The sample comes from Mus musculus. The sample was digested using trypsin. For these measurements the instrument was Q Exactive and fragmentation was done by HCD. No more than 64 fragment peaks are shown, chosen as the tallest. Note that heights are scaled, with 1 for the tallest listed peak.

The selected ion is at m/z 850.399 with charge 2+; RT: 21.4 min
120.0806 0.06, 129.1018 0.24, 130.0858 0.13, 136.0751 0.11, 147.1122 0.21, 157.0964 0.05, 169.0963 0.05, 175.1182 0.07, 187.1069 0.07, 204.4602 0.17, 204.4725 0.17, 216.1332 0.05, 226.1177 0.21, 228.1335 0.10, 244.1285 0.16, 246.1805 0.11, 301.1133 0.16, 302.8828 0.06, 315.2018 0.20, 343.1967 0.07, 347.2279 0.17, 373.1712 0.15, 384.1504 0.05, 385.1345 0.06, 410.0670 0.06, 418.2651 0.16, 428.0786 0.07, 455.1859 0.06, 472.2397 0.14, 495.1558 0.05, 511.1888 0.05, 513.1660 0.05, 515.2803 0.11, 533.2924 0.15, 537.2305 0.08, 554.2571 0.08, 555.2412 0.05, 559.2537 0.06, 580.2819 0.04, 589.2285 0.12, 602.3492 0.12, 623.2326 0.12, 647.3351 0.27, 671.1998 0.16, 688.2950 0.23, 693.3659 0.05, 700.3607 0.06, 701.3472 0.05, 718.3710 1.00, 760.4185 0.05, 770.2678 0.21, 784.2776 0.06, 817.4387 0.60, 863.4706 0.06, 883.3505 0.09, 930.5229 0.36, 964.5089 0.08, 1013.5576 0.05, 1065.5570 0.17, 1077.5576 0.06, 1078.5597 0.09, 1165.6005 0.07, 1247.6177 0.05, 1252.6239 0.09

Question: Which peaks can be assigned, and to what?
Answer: [(147.1122, "y1+ +K"), (246.1805, "y2+ +V"), (347.2279, "y3+ +T"), (418.2651, "y4+ +A"), (533.2924, "y5+ +D"), (647.3351, "y6+ +N"), (718.3710, "y7+ +A"), (817.4387, "y8+ +V"), (930.5229, "y9+ +I"), (1077.5576, "y10+ +M[Oxidation]"), (187.1069, "b2+ +VS"), (244.1285, "b3+ +G"), (343.1967, "b4+ +V"), (472.2397, "b5+ +E"), (623.2326, "b6+ +C[Trioxidation]"), (770.2678, "b7+ +M[Oxidation]"), (883.3505, "b8+ +I"), (129.1018, "y1-H2O+"), (130.0858, "y1-NH3+"), (515.2803, "y5-H2O+"), (700.3607, "y7-H2O+"), (701.3472, "y7-NH3+"), (1013.5576, "y10-CH4SO+"), (169.0963, "b2-H2O+"), (226.1177, "b3-H2O+"), (216.1332, "a3+"), (315.2018, "a4+"), (157.0964, "internal GV"), (301.1133, "internal AND"), (373.1712, "internal SGVE"), (410.0670, "internal EC[Trioxidation]M[Oxidation]-H2O"), (428.0786, "internal EC[Trioxidation]M[Oxidation]"), (511.1888, "internal C[Trioxidation]M[Oxidation]IV")]

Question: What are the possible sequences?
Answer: VSGVEC[Trioxidation]M[Oxidation]IVANDATVK (strong, 90%)

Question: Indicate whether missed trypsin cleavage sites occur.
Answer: Missed cleavages: none.